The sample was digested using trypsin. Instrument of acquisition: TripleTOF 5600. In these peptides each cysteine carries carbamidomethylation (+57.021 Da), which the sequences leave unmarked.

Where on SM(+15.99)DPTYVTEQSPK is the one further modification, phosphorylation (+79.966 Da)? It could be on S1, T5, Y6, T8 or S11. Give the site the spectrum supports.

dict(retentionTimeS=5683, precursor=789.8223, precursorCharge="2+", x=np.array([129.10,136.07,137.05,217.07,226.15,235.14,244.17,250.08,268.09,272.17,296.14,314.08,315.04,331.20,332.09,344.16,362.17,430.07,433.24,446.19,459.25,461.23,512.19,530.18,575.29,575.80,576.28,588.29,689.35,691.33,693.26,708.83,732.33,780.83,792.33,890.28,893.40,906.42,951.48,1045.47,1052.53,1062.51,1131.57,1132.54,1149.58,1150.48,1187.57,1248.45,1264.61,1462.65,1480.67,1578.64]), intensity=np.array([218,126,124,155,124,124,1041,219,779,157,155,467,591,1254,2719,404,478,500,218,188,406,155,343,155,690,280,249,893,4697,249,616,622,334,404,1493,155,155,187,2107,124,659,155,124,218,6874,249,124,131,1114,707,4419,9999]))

The observation of y(10)^2+ at 575.29, y(10) at 1149.58 and y(11) at 1264.61 is consistent with S1 and inconsistent with T5. What is seen for y(8) at 951.48, y(10) at 1149.58 and y(11) at 1264.61 fits S1 and does not fit Y6. Fits S1, not T8: y(6) at 689.35, y(8) at 951.48 and y(10) at 1149.58. With the modification at S1, the peptide reads S(+79.97)M(+15.99)DPTYVTEQSPK.

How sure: 99%
Ions assigned:
precursor 1578.64
y(10) 1149.58
y(6) 689.35
b(3)-98 332.09
y(8) 951.48
b(7)-98 792.33
y(3) 331.20
y(11) 1264.61
y(2) 244.17
y(5) 588.29
y(10)^2+ 575.29
y(9) 1052.53
b(6)-98 693.26
b(2) 315.04
b(3) 430.07
int PTY 362.17
y(4) 459.25
int PTY-18 344.16
precursor-18^2+ 780.83
b(10)-98 1150.48
int PTYVTE 691.33
y(1)-18 129.10
y(10)-17 1132.54
b(2)-98 217.07
b(5)-98 530.18
b(7) 890.28
b(10) 1248.45
y(10)-18 1131.57